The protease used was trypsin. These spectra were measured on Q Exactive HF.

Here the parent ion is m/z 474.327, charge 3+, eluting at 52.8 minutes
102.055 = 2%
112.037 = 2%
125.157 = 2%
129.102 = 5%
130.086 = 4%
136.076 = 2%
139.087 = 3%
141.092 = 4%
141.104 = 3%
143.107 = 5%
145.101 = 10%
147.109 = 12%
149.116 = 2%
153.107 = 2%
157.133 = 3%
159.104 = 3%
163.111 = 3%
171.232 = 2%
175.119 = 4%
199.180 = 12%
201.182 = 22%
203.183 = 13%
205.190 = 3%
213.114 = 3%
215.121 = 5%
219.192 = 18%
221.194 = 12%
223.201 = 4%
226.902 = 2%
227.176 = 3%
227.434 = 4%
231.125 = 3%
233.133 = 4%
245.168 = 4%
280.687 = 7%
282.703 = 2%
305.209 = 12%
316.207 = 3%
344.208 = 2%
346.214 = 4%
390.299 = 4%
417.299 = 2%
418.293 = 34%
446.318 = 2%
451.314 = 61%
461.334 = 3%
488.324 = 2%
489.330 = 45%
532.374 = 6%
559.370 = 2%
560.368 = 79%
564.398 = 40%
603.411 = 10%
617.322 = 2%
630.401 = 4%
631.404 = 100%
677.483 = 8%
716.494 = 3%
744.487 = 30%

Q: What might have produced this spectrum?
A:
1. [iTRAQ8plex]-LAAAIILK[iTRAQ8plex] (confidence 0.99)

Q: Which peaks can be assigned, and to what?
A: 631.404 -> b4+, 560.368 -> b3+, 451.314 -> y1+, 489.330 -> b2+, 564.398 -> y2+, 418.293 -> b1+, 744.487 -> b5+, 305.209 -> intact tag, 199.180 -> int II-CO, 603.411 -> a4+, 677.483 -> y3+, 532.374 -> a3+, 390.299 -> a1+, 716.494 -> a5+, 227.176 -> int II, 461.334 -> a2+, 282.703 -> y2++

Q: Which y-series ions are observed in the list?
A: y1, y2 and y3.

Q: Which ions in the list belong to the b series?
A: b1, b2, b3, b4 and b5.

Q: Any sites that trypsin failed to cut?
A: Count: 0.